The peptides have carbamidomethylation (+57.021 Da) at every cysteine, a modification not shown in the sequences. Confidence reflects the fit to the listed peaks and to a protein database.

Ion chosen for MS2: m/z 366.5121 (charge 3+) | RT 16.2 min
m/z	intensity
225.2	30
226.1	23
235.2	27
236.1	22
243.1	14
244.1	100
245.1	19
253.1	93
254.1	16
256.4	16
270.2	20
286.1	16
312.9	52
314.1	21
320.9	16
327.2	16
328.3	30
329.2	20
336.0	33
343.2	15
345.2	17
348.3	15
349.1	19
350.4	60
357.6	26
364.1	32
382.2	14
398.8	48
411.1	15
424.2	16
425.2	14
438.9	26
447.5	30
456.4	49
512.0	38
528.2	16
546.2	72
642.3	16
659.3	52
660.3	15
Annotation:
| m/z | ion |
|---|---|
| 244.1 | y2 |
| 345.2 | y3 |
| 546.2 | y5 |
| 659.3 | y6 |
| 398.8 | y7++ |
| 456.4 | y8++ |
| 642.3 | y6-NH3 |
| 411.1 | a4 |
| 660.3 | y6 M+1 |
Assignment: GEDHISNTPK
Confidence in the match: 99%
Molecular formula: C45H72N14O18 | Calculated monoisotopic mass: 1096.5149 Da | Error: -0.4 ppm | Bonds covered: 6 of 9 | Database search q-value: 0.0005 | Protein match: Glutamate--tRNA ligase (gltX, P22250) | Protein positions: 215-224 | Species: Bacillus subtilis | Order not fixed by the main ion series: G1-E2, S6-N7, P9-K10

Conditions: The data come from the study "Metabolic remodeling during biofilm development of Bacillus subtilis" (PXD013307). The analysed material came from Bacillus subtilis subsp. subtilis NCIB 3610 = ATCC 6051 = DSM 10. Experimental condition: strain: NCIB 3610; material: pellicle biofilm cells; time: 28 h. enzyme=trypsin. Tandem mass spectra were obtained by HCD. Fragment tolerance: 0.5 m/z.